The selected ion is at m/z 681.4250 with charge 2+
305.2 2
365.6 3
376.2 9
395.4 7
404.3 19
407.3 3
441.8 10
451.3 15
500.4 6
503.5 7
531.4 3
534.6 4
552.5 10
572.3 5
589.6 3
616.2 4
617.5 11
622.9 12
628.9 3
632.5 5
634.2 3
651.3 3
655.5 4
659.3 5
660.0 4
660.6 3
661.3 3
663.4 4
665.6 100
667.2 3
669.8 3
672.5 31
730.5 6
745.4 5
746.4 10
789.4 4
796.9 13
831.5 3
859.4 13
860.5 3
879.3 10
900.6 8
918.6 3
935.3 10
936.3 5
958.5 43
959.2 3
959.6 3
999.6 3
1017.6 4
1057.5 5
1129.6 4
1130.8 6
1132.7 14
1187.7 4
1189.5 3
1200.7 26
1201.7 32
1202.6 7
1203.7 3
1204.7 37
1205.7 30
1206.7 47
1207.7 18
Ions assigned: 376.2: a1, 404.3: b1, 503.5: b2, 531.4: y5, 617.5: b3, 632.5: y6, 672.5: p-H2O²⁺, 730.5: b4, 745.4: y7, 831.5: b5, 859.4: y8, 860.5: y8 iso1, 900.6: b6-H2O, 918.6: b6, 958.5: y9, 999.6: b7-H2O, 1017.6: b7, 1130.8: b8, 1187.7: b9
Best match: (tmtpro)-VVNITSVLGR, confident
Elemental formula: C54[13C]7H109N15[15N]2O17
Error: -0.6 ppm
Explained intensity: 27%
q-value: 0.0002
Order taken from the database: none

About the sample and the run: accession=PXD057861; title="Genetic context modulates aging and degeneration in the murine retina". Sampled organism(s): Mus musculus. Sample conditions: material: retina; mixed conditions: nine mouse strains at 4, 12 and 18 months, both sexes, plus pooled carrier channel. The peptides result from digestion with trypsin. Instrument: Orbitrap Eclipse; fragmentation: CID. Fragment tolerance: 0.5 m/z.